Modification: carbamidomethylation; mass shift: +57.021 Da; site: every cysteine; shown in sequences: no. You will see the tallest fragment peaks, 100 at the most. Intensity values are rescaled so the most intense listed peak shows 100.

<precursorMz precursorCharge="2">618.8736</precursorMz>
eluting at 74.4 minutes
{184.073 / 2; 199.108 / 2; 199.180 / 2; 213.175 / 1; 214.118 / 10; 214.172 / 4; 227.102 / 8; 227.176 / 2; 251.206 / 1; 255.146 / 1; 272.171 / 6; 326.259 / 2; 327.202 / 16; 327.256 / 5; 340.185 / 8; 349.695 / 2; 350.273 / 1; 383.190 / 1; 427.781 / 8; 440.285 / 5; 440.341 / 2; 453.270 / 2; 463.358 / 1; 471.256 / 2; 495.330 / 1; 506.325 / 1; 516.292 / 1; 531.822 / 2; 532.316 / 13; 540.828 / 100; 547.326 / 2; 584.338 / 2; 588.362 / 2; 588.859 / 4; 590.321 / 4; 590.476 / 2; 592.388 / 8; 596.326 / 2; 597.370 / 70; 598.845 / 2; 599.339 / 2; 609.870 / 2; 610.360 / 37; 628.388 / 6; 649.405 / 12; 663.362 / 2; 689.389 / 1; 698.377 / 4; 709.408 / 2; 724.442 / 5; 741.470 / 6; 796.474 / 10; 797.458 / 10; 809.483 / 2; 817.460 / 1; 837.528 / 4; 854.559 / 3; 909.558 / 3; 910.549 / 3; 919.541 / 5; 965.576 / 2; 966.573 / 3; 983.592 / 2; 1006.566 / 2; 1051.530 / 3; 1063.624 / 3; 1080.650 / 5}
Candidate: (carb)-IPELLSLRPR
Conf.: 99%
Mods: carbamylation on the N-terminus
Elemental formula: C55H97N17O15
Matched intensity: 52%
Source protein: RNA-binding protein 42 (RBM42, Q9BTD8)
Fragment ions:
199.108 int PE-CO
199.180 int LL-CO
227.102 int PE
227.176 int LL
255.146 y2-NH3
272.171 y2
340.185 int PEL
383.190 b3
427.781 y7++
453.270 int PELL
531.822 b9++
532.316 y9-NH3++
540.828 y9++
609.870 p-H2O++
610.360 p-NH3++
628.388 y5
724.442 y6-NH3
741.470 y6
837.528 y7-NH3
854.559 y7
965.576 b8
966.573 y8-NH3
983.592 y8
1063.624 y9-NH3
1080.650 y9

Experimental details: Sample: Homo sapiens. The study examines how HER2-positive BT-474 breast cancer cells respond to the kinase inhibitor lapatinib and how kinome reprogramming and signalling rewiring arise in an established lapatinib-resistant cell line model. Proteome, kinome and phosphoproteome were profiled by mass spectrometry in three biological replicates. Recorded for this sample: strain: BT-474; material: cultured breast cancer cells; extract: full proteome, hydrophilic strong anion exchange fractionation; fraction: 1. The protease used was trypsin. The peptide ions were fragmented by HCD.